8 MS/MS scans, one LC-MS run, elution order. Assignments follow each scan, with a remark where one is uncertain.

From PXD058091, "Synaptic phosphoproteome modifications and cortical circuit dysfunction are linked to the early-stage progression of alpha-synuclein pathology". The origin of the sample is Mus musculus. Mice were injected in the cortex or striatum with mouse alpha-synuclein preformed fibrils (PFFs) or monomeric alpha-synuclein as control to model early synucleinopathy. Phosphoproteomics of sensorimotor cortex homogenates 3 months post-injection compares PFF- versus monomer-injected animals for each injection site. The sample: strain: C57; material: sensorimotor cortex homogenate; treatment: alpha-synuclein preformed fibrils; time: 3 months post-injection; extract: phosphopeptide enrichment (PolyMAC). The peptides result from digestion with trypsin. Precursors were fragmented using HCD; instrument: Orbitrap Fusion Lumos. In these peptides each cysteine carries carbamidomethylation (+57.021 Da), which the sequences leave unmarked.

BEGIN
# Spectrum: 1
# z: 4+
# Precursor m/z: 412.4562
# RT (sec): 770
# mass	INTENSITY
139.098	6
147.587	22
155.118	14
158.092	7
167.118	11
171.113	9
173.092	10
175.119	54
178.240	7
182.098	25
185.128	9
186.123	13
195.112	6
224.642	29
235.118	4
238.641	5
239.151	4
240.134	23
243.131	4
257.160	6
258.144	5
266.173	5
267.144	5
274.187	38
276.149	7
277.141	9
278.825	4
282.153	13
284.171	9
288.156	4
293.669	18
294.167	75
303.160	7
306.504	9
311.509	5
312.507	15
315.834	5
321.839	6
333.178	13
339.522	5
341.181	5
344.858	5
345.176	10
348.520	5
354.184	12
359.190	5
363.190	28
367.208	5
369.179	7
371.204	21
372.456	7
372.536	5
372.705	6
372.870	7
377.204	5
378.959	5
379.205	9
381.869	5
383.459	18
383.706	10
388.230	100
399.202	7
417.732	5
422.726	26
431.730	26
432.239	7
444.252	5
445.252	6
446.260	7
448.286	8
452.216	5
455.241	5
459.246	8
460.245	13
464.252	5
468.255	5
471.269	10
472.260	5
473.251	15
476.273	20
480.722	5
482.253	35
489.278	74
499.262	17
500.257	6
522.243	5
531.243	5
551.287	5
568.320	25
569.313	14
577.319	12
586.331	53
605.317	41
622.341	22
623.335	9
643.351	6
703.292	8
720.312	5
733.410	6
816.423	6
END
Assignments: 175.119 y1 | 274.187 y2 | 388.230 y3 | 489.278 y4 | 586.331 y5 | 293.669 y5(2+) | 816.423 y7 | 294.167 b2 | 147.587 b2(2+) | 703.292 b5 | 480.722 b7(2+) | 531.243 b8(2+) | 158.092 y1-NH3 | 257.160 y2-NH3 | 371.204 y3-NH3 | 471.269 y4-H2O | 568.320 y5-H2O | 464.252 y8-NH3(2+) | 277.141 b2-NH3 | 363.190 b3-H3PO4 | 182.098 b3-H3PO4(2+) | 476.273 b4-H3PO4 | 238.641 b4-H3PO4(2+) | 605.317 b5-H3PO4 | 303.160 b5-H3PO4(2+) | 733.410 b6-H3PO4 | 367.208 b6-H3PO4(2+) | 431.730 b7-H3PO4(2+) | 482.253 b8-H3PO4(2+) | 522.243 b8-H2O(2+) | 266.173 a2 | 240.134 internal EK-H2O | 258.144 internal EK | 341.181 internal KET-H2O | 359.190 internal KET
Sequence: RHS[+79.9663]IEKETPTNVR [99%]

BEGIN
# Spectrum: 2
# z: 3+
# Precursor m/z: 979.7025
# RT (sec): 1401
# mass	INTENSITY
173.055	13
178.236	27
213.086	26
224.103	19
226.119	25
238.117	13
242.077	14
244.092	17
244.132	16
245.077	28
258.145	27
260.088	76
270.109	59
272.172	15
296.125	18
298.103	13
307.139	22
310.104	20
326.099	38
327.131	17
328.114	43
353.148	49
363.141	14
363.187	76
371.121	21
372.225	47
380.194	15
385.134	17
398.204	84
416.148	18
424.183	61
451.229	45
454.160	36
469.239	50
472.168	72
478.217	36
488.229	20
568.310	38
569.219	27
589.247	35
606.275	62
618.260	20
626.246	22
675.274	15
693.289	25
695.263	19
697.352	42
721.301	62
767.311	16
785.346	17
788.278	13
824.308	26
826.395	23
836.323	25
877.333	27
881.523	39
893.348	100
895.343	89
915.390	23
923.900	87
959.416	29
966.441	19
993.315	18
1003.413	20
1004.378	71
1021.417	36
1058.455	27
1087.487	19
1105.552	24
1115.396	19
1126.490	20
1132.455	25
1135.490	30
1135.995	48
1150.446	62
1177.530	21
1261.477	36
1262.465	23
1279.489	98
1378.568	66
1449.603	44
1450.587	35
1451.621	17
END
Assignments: 363.187 y3 | 478.217 y4 | 606.275 y5 | 721.301 y6 | 836.323 y7 | 893.348 y8 | 1021.417 y9 | 1150.446 y10 | 1279.489 y11 | 1378.568 y12 | 1449.603 y13 | 923.900 y17(2+) | 959.416 y18(2+) | 260.088 b3 | 258.145 y2-H2O | 589.247 y5-NH3 | 1003.413 y9-H2O | 1004.378 y9-NH3 | 1132.455 y10-H2O | 1261.477 y11-H2O | 1262.465 y11-NH3 | 915.390 y17-NH3(2+) | 1058.455 y20-H3PO4(2+) | 1135.490 y22-H3PO4(2+) | 242.077 b3-H2O | 371.121 b4-H2O | 472.168 b5-H3PO4 | 569.219 b6-H3PO4 | 626.246 b7-H3PO4 | 993.315 b10-H3PO4 | 173.055 internal GD | 226.119 internal APG | 244.092 internal DQ | 244.132 internal DK | 245.077 internal DE | 270.109 internal PGD | 398.204 internal PGDK | 469.239 internal PGDKA | 568.310 internal PGDKAV | 1135.995 y22-H3PO4(2+) iso1
Sequence: SGDET[+79.9663]PGS[+79.9663]EAPGDKAVEEQGDDQDSEK [95%]

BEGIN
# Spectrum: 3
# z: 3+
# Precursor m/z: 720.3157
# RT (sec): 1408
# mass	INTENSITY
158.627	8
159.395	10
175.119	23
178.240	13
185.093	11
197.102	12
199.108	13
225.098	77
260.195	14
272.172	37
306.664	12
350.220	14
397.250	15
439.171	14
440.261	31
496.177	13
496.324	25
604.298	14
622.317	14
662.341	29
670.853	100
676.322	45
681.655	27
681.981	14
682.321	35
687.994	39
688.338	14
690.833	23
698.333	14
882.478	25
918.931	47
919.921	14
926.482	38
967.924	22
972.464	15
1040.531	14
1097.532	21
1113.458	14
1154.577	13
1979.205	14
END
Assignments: 260.195 y2 | 397.250 y3 | 496.324 y4 | 882.478 y8 | 967.924 y17(2+) | 225.098 b2 | 918.931 y17-H3PO4(2+) | 197.102 a2 | 350.220 internal VHL | 496.177 internal ES[+79.9663]AK
Sequence: HSPTEDDES[+79.9663]AKAEADVHLK [65%]; alternatively HSPT[+79.9663]EDDESAKAEADVHLK [25%]
The doubt is over which residue is modified.

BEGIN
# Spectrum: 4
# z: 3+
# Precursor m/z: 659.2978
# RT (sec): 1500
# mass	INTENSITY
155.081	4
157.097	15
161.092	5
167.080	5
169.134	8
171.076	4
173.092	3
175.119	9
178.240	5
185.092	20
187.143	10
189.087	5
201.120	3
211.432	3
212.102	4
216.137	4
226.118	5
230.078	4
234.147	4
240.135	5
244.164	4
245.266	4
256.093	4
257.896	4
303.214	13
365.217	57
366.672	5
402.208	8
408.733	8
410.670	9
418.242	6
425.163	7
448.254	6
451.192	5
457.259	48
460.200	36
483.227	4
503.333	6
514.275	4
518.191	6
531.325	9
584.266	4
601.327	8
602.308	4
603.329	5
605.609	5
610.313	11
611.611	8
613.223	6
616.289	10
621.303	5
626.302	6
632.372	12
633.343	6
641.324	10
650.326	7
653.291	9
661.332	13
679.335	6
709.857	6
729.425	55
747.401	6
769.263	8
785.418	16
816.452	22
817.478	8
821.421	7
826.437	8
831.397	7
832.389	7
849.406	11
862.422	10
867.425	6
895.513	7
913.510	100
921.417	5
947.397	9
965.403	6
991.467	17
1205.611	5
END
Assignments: 303.214 y2 | 418.242 y3 | 531.325 y4 | 632.372 y5 | 729.425 y6 | 365.217 y6(2+) | 816.452 y7 | 408.733 y7(2+) | 913.510 y8 | 457.259 y8(2+) | 189.087 b2 | 613.223 b5 | 448.254 y8-H2O(2+) | 633.343 y12-H3PO4(2+) | 171.076 b2-H2O | 965.403 b9-H3PO4 | 161.092 a2 | 653.291 p-H2O(3+) | 157.097 internal PS-CO | 167.080 internal PS-H2O | 185.092 internal PS
Sequence: TSS[+79.9663]KESS[+79.9663]PVPSPTLDRK [50%]; alternatively TS[+79.9663]SKESS[+79.9663]PVPSPTLDRK [15%]; alternatively TSS[+79.9663]KES[+79.9663]SPVPSPTLDRK [15%]; alternatively T[+79.9663]SSKESS[+79.9663]PVPSPTLDRK [10%]
The doubt is over which residue is modified.

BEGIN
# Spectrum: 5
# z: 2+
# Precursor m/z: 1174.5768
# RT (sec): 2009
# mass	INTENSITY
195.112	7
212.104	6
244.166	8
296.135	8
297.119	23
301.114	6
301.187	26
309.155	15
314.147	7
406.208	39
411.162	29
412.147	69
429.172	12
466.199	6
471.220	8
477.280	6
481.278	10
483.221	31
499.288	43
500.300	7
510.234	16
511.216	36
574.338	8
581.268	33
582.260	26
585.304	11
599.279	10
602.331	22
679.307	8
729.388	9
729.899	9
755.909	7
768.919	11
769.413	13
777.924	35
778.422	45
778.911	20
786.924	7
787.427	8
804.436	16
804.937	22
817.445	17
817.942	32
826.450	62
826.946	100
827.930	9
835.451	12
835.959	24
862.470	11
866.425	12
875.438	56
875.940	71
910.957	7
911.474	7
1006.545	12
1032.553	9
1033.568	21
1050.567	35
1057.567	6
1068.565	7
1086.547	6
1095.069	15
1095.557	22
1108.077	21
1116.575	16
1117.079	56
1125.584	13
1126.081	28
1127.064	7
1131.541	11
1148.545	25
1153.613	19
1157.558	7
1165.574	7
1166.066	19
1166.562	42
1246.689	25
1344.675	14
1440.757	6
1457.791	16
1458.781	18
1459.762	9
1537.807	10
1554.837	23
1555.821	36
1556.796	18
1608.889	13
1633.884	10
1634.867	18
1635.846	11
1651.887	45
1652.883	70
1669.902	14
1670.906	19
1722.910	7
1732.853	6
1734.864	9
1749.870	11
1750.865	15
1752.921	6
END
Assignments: 244.166 y2 | 301.187 y3 | 499.288 y5 | 1148.545 y10 | 1344.675 y12 | 1749.870 y16 | 875.438 y16(2+) | 910.957 y17(2+) | 314.147 b3 | 429.172 b4 | 599.279 b6 | 481.278 y5-H2O | 1050.567 y10-H3PO4 | 1246.689 y12-H3PO4 | 1457.791 y14-H3PO4 | 1554.837 y15-H3PO4 | 777.924 y15-H3PO4(2+) | 1651.887 y16-H3PO4 | 1732.853 y16-NH3 | 826.450 y16-H3PO4(2+) | 296.135 b3-H2O | 297.119 b3-NH3 | 411.162 b4-H2O | 412.147 b4-NH3 | 510.234 b5-H2O | 511.216 b5-NH3 | 581.268 b6-H2O | 679.307 b7-NH3 | 1125.584 p-H3PO4(2+) | 1165.574 p-H2O(2+) | 1166.066 p-NH3(2+) | 195.112 internal PP | 212.104 internal PN | 301.114 internal GQD | 309.155 internal PPN | 406.208 internal PPPN | 602.331 internal PPPNPV | 778.422 y15-H3PO4(2+) iso1 | 826.946 y16-H3PO4(2+) iso1 | 875.940 y16(2+) iso1 | 1126.081 p-H3PO4(2+) iso1 | 1166.562 p-NH3(2+) iso1 | 1652.883 y16-H3PO4 iso1 | 1750.865 y16 iso1
Sequence: QGQDVAPPPNPVPQRTS[+79.9663]PTGPK [90%]; alternatively QGQDVAPPPNPVPQRT[+79.9663]SPTGPK [10%]
The doubt is over which residue is modified.

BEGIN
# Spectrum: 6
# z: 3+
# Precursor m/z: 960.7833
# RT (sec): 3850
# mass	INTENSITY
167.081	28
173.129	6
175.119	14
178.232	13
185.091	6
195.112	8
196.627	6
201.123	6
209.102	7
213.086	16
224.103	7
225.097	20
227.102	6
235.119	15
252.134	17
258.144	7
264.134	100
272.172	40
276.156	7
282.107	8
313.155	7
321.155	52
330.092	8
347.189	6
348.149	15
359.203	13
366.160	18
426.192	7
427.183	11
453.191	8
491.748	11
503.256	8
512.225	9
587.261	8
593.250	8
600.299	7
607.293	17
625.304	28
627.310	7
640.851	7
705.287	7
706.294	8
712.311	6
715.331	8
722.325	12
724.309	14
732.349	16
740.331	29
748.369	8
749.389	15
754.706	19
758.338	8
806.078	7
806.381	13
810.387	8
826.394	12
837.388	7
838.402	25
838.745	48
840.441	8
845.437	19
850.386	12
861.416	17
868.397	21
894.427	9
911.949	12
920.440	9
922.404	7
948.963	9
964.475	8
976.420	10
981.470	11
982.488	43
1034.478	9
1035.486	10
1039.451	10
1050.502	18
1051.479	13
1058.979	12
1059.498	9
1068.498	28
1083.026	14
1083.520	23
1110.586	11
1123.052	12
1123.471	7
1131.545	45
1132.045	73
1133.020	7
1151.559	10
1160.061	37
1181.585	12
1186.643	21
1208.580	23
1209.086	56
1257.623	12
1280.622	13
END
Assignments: 276.156 y2 | 347.189 y3 | 732.349 y6 | 845.437 y7 | 982.488 y8 | 491.748 y8(2+) | 1110.586 y9 | 640.851 y11(2+) | 1034.478 y18(2+) | 1083.026 y19(2+) | 1131.545 y20(2+) | 1160.061 y21(2+) | 1208.580 y22(2+) | 838.402 y23(3+) | 201.123 b2 | 258.144 y2-H2O | 587.261 y5-NH3 | 715.331 y6-NH3 | 964.475 y8-H2O | 1123.052 y20-NH3(2+) | 1151.559 y21-NH3(2+) | 173.129 a2 | 252.134 internal PPG | 503.256 internal PPGPPG | 1083.520 y19(2+) iso1 | 1132.045 y20(2+) iso1 | 1209.086 y22(2+) iso1
Sequence: ISS[+79.9663]PPGPPGDLEDEEGLKHLQQEAEK [90%]; alternatively IS[+79.9663]SPPGPPGDLEDEEGLKHLQQEAEK [5%]
The doubt is over which residue is modified.

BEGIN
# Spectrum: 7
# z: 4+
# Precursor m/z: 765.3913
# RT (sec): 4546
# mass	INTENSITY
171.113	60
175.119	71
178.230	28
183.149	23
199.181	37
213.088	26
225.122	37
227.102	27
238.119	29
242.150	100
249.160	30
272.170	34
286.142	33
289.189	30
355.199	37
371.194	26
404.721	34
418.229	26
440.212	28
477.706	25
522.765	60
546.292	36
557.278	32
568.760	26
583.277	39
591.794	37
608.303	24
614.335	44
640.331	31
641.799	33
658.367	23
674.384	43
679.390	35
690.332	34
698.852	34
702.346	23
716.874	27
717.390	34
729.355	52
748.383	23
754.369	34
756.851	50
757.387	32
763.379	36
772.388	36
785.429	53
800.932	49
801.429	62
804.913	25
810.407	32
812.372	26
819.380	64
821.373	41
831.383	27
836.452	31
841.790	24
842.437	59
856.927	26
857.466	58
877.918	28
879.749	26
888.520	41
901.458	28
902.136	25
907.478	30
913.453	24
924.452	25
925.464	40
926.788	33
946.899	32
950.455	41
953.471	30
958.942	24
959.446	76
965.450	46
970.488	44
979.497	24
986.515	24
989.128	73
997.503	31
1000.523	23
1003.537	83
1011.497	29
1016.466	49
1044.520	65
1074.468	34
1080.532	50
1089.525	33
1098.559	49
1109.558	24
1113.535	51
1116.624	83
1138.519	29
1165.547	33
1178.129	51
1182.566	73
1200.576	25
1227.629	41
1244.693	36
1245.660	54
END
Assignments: 289.189 y3 | 418.229 y4 | 546.292 y5 | 674.384 y6 | 888.520 y8 | 1003.537 y9 | 1116.624 y10 | 1244.693 y11 | 679.390 y12(2+) | 800.932 y15(2+) | 857.466 y16(2+) | 242.150 b2 | 371.194 b3 | 986.515 y9-NH3 | 614.335 y11-NH3(2+) | 225.122 b2-NH3 | 440.212 b4-H3PO4 | 608.303 b6-H3PO4 | 979.497 b19-H3PO4(2+) | 286.142 internal GEV | 355.199 internal PEK | 640.331 internal PEKGEV | 801.429 y15(2+) iso1
Sequence: LQES[+79.9663]PAPEKGEVLGDALQLDTLKQEAAK [99%]

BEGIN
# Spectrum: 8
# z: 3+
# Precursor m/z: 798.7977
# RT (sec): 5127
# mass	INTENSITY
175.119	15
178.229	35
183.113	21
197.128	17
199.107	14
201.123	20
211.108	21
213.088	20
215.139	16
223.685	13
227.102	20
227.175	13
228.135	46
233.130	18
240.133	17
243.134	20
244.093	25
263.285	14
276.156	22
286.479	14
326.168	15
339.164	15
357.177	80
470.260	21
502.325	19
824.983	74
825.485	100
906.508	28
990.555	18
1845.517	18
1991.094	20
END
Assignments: 276.156 y2 | 502.325 y4 | 824.983 y14(2+) | 906.508 y15(2+) | 228.135 b2 | 357.177 b3 | 470.260 b4 | 211.108 b2-NH3 | 339.164 b3-H2O | 215.139 internal EI-CO | 227.175 internal IL | 243.134 internal EI | 244.093 internal NE | 825.485 y14(2+) iso1
Sequence: LNEILYPPLKQEQVQVLIEK [90%]